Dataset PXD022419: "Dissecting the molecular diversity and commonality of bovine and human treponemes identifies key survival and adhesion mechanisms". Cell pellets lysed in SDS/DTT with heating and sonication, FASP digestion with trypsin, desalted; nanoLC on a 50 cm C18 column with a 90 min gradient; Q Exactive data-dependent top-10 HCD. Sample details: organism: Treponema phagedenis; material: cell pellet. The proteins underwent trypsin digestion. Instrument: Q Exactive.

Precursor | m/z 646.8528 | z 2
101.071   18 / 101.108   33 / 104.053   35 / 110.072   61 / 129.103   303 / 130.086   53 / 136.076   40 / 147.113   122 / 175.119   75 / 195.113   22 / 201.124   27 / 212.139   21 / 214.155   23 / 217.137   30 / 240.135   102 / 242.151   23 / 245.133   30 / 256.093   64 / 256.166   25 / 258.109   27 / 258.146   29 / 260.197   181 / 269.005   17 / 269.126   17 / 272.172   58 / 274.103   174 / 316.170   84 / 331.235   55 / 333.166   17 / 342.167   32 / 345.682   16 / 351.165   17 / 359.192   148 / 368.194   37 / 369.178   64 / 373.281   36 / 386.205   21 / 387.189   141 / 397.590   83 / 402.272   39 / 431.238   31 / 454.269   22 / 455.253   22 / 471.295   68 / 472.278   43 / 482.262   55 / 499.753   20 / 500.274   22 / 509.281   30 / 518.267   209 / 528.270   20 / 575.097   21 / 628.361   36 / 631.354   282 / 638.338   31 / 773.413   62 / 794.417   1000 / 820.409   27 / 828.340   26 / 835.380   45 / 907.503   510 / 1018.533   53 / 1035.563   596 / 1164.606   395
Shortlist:
#1 KEQIYISAGQR (confidence 99%)
Modified residues: none | Elemental formula: C56H93N17O18 | Mass error: +2.0 ppm | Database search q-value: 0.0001 | Measured neutral mass: 1291.691 Da | Order taken from the database: A8-Q10
Peaks accounted for:
- 101.07: Q immonium
- 101.11: a1
- 136.08: Y immonium
- 175.12: y1
- 201.12: internal IS
- 214.16: internal QI-CO
- 240.14: b2-H2O
- 242.15: internal QI
- 258.11: internal EQ
- 258.15: b2
- 368.19: b3-H2O
- 369.18: b3-NH3
- 386.21: b3
- 431.24: y4
- 482.26: b4-NH3
- 509.28: y9-H2O^2
- 518.27: y5
- 631.35: y6
- 638.34: precursor-NH3^2
- 794.42: y7
- 907.50: y8
- 1018.53: y9-NH3
- 1035.56: y9
- 1164.61: y10